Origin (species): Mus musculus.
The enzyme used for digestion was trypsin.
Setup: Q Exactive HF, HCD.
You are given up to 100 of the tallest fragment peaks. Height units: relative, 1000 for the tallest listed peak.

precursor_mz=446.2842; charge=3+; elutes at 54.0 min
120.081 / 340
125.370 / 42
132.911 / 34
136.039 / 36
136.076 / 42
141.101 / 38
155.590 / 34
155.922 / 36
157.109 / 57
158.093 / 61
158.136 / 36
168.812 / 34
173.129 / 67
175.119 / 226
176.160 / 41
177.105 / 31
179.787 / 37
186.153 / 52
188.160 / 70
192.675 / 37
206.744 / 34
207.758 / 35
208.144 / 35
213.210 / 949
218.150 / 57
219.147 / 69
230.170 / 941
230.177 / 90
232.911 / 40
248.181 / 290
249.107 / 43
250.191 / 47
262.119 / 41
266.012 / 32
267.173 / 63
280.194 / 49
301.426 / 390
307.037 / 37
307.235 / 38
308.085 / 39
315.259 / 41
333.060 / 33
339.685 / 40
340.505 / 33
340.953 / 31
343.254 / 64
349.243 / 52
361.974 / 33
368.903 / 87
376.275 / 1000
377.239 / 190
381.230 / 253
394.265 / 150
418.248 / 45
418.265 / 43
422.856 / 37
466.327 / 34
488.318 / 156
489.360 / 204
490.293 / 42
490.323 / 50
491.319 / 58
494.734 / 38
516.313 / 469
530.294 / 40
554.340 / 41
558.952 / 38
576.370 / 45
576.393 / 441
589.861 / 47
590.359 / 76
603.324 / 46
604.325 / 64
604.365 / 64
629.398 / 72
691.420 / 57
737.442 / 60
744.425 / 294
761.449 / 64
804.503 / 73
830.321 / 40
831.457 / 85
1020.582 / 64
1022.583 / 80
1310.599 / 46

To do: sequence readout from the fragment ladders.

The precursor ion (m/z 446.2842, charge 3+) has a neutral mass of 1335.831 Da.

In the y series, reading runs from the C-terminus and begins at water plus a proton (19.018):
y1 376.275: +357.257 = K(+229.16)
y2 489.360: +113.085 = L/I
y3 576.393: +87.033 = S
y4 691.420: +115.027 = D
y5 804.503: +113.083 = L/I
Gap between the last y ion and the whole peptide (MH+): 532.34 = a gap (could be F + R, after taking off the terminal +229.16, in either order)

b ladder as read from the N-terminus, with a proton (1.007) as the base:
b1 377.239: +376.232 = F with the terminal +229.16
b ion 761.449: +384.210 = residues left unassigned
From the last b ion to the whole peptide (MH+ - H2O): 557.38 = residues left unassigned

The complement of y 804.503 lies 156.10 from b 377.239: R

The match is (tmt)-FRLDSLK(tmt) (calculated mass 1335.828 Da). Caveat: nothing in these steps tells L from I.

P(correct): 99%
Labelled peaks: 120.081 immonium F, 230.170 cleaved tag, 267.173 b2++, 349.243 a1, 376.275 y1, 377.239 b1, 381.230 b4++, 489.360 y2, 516.313 b2-NH3, 576.393 y3, 629.398 b3-NH3, 691.420 y4, 744.425 b4-NH3, 761.449 b4, 804.503 y5, 831.457 b5-NH3